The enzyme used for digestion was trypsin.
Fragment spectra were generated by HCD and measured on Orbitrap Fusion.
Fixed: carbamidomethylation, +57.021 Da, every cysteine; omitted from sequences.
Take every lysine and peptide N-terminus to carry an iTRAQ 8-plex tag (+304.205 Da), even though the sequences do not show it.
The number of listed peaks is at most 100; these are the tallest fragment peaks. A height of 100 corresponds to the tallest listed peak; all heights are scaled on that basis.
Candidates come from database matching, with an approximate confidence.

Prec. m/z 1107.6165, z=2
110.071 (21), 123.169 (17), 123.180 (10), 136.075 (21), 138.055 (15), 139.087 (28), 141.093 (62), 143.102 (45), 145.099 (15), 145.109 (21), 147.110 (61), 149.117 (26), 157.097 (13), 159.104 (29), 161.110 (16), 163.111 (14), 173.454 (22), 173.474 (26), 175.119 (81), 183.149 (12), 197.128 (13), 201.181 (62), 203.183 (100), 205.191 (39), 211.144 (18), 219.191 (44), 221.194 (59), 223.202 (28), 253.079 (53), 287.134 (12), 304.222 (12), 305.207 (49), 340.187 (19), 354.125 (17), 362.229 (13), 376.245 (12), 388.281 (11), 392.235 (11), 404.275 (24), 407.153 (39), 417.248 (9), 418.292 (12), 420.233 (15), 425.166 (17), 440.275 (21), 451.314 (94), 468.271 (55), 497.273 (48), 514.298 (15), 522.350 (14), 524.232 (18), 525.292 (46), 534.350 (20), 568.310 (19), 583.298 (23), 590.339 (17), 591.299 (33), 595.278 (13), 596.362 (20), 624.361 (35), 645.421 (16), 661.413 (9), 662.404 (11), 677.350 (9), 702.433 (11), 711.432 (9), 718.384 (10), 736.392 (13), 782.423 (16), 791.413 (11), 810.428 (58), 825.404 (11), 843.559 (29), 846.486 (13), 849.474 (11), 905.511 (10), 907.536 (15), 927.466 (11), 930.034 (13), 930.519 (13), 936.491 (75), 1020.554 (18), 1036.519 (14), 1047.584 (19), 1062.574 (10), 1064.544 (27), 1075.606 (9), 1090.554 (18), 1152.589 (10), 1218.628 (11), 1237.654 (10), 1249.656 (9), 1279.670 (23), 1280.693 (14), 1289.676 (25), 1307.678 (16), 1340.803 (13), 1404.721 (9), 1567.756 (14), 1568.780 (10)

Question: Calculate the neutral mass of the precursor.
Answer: Computed: 2213.218 Da. Method: (m/z − 1.00728) × 2.

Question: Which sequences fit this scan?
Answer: YGVGEPLESAPVLM(ox)K (prob. 0.99)

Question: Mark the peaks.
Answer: [(136.075, "imm. Y"), (440.275, "a1"), (451.314, "y1"), (468.271, "b1"), (525.292, "b2"), (534.350, "y2-CH4SO"), (596.362, "a3"), (624.361, "b3"), (711.432, "y3"), (782.423, "a5"), (810.428, "b5"), (843.559, "y5-CH4SO"), (1020.554, "b7"), (1075.606, "p-CH4SO(2+)"), (1218.628, "b9-H2O"), (1279.670, "a10"), (1307.678, "b10"), (1340.803, "y10-CH4SO"), (1404.721, "b11")]

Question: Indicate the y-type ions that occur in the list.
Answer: y1 and y3.

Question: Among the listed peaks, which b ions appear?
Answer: b1, b2, b3, b5, b7, b10 and b11.

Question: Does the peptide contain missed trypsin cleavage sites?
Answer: The peptide contains none.

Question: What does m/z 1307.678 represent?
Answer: m/z 1307.678: b10, the first 10 residues (YGVGEPLESA), charge 1+.